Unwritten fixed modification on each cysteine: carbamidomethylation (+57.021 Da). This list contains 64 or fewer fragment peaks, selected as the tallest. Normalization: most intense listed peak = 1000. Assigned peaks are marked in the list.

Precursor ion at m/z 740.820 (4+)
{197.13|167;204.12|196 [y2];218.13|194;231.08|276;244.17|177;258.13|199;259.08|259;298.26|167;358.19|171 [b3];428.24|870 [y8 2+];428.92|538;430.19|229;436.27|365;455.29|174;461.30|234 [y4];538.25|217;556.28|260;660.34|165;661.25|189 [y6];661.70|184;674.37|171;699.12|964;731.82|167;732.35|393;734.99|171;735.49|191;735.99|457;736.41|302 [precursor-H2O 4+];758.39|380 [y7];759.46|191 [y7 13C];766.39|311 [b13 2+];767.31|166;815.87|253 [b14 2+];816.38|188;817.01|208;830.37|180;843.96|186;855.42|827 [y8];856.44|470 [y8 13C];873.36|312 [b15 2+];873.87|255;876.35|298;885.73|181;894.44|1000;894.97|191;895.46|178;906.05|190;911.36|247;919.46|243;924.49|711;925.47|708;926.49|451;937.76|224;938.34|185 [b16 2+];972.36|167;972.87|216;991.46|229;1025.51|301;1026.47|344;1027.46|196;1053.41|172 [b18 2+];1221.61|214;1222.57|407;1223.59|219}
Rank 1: GYHLNEEGTRCVDVDECAPPAEPCGK
Confidence: secure
PTMs: only the fixed ones; Share of listed intensity explained: 26%; Cleavages seen: 10 of 25; Protein match: Fibulin-1 (FBLN1, P23142); Residues: 344-369; Neutral mass: 2959.251 Da; Order taken from the database: G1-H3, L4-D13, C17-A18, A21-E22, P23-C24, G25-K26

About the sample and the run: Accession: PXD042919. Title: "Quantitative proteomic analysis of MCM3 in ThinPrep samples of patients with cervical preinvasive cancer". The sample was taken from Homo sapiens. Sample details: material: cervical cytology cells (ThinPrep liquid-based sample); method: Orbitrap Fusion, DDA. The protease used was trypsin. MS2 resolution: low (0.5 m/z tolerance).